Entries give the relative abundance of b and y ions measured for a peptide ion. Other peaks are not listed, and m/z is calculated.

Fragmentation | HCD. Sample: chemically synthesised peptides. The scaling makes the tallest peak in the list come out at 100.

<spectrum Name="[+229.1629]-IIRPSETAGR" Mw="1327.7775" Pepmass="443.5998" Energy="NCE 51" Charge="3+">
<x>175.119 232.140 303.178 306.723 343.254 355.250 398.766 404.225 437.230 456.338 463.287 533.268 620.300 717.353</x>
<i>64 12 15 4 100 3 3 26 1 26 2 9 20 22</i>
<ann>"y1+" "y2+" "y3+" "b3++" "b1+" "b4++" "b5++" "y4+" "y8++" "b2+" "b6++" "y5+" "y6+" "y7+"</ann>
</spectrum>

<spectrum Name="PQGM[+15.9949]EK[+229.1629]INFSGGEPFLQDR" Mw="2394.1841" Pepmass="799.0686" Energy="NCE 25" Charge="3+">
<x>226.119 515.284 572.305 645.839 775.410 810.898 1018.495 1085.544 1105.527 1252.596 1366.639</x>
<i>33 67 33 33 100 67 67 67 67 33 33</i>
<ann>"b2+" "b7++" "b8++" "b9++" "y6+" "b13++" "y9+" "y17++" "y10+" "y11+" "y12+"</ann>
</spectrum>

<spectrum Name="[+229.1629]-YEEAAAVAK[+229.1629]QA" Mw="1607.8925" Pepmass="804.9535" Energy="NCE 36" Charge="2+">
<x>393.234 522.276 575.371 646.409 651.319 696.400 722.356 745.477 760.430 793.393 816.514 864.430 887.551 958.588 963.498 1034.536 1087.631 1216.673</x>
<i>55 52 60 78 100 64 70 32 33 73 38 92 30 26 62 51 27 24</i>
<ann>"b1+" "b2+" "y3+" "y4+" "b3+" "b9++" "b4+" "y5+" "b10++" "b5+" "y6+" "b6+" "y7+" "y8+" "b7+" "b8+" "y9+" "y10+"</ann>
</spectrum>

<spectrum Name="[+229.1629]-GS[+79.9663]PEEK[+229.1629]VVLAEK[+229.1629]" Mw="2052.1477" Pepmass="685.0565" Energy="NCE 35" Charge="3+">
<x>287.192 376.276 454.190 505.318 576.355 583.797 622.921 633.331 680.285 682.865 687.442 689.440 739.407 751.963 774.926 788.508 800.490 809.328 839.447 887.576</x>
<i>17 40 34 15 30 11 19 14 4 14 17 37 8 2 3 21 100 4 3 9</i>
<ann>"b1+" "y1+" "b2+" "y2+" "y3+" "b6++" "y7++" "b7++" "b4+" "b8++" "y8++" "y4+" "b9++" "y9++" "b10++" "y5+" "y10++" "b5+" "b11++" "y6+"</ann>
</spectrum>

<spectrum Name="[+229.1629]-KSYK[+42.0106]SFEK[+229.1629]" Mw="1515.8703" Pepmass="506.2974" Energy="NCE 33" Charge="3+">
<x>326.697 376.276 389.737 433.253 445.297 455.266 505.318 608.361 652.387 739.419 778.466 865.498 909.524</x>
<i>6 78 7 6 29 6 91 41 47 100 16 10 6</i>
<ann>"y3++" "y1+" "b4++" "b5++" "b2+" "y5++" "y2+" "b3+" "y3+" "y4+" "b4+" "b5+" "y5+"</ann>
</spectrum>